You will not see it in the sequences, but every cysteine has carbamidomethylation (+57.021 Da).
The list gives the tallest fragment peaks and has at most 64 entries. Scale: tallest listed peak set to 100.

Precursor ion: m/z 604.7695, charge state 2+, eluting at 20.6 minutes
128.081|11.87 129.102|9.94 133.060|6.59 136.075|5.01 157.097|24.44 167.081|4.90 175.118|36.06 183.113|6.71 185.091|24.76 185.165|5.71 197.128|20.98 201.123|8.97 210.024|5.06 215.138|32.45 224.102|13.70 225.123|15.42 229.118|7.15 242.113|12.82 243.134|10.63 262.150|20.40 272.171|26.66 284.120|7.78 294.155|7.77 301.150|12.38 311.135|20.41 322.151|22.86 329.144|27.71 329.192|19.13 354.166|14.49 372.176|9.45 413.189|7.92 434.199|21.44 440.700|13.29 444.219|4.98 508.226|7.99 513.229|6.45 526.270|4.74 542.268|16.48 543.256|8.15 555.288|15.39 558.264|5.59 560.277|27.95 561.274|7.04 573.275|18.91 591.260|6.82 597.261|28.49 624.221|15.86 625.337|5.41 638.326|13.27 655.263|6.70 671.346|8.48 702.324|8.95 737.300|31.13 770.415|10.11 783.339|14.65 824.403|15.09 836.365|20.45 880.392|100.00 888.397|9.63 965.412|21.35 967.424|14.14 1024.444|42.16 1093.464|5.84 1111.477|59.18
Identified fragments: 136.075 [imm(Y)]; 157.097 [a2]; 167.081 [b2-H2O]; 175.118 [y1]; 185.091 [b2]; 224.102 [b3-H2O]; 242.113 [b3]; 301.150 [a4]; 311.135 [b4-H2O]; 329.144 [b4]; 434.199 [y4]; 440.700 [y7++]; 597.261 [y5]; 783.339 [y6]; 880.392 [y7]; 967.424 [y8]; 1024.444 [y9]; 1093.464 [y10-H2O]; 1111.477 [y10]
Interpretation: PSGSPWYGSDR 0.99
Modifications: none
Elemental formula: C53H73N15O18
Precursor error: -1.1 ppm
Bonds covered: 8 of 10
Cleavage: one end was not made by the enzyme
Stretches of unproven order: G8-D10

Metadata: The sample originates from Arabidopsis thaliana. Experimental condition: strain: Col-0; genotype: wild type; material: thylakoid grana fraction. The protease here was trypsin. Acquired on Q Exactive with HCD.